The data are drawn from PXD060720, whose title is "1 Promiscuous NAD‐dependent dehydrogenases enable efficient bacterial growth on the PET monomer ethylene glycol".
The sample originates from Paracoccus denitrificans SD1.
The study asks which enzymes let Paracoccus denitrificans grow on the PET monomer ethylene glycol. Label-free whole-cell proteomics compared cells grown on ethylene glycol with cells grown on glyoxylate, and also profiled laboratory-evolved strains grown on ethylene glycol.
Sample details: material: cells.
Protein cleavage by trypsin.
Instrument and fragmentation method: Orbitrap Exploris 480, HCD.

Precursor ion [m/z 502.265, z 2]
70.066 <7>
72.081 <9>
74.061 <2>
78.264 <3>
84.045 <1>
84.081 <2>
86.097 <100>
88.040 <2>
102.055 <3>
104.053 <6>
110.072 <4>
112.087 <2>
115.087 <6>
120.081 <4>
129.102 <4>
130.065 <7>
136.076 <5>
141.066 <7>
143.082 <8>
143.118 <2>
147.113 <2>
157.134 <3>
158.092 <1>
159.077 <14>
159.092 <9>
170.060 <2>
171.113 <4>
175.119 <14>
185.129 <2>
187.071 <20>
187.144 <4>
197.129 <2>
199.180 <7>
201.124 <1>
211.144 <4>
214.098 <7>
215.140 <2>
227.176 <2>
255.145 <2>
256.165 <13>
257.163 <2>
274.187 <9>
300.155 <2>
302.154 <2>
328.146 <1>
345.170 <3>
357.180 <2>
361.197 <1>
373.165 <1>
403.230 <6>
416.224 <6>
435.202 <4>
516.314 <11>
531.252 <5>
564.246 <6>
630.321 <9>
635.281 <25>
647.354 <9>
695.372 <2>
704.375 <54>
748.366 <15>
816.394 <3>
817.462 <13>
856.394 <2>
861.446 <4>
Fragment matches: immonium V 72.081, immonium E-H2O 84.045, immonium L/I 86.097, immonium E 102.055, immonium M 104.053, immonium R-NH3 112.087, internal-IG-CO 143.118, y1-NH3+ 158.092, a2+ 159.077, internal-IG 171.113, y1+ 175.119, b2+ 187.071, y2-NH3+ 257.163, y2+ 274.187, b3+ 300.155, internal-IGM 302.154, b4+ 357.180, y3+ 403.230, y4+ 516.314, y5+ 647.354, y6+ 704.375, y7+ 817.462
Likeliest peptide: GEIGMIEVR (0.99)
Modifications: none
Backbone bonds with an ion: 7 of 8
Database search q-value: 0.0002
Species: Paracoccus denitrificans
Residues the ladder does not order: G1-E2
Likely interfering peptide: AALLAEMER, 2+, precursor 502.27. Ions: b2+ 143.082, b3+ 256.165, y3+ 435.202, y4+ 564.246, y5+ 635.281, y6+ 748.366, y7+ 861.446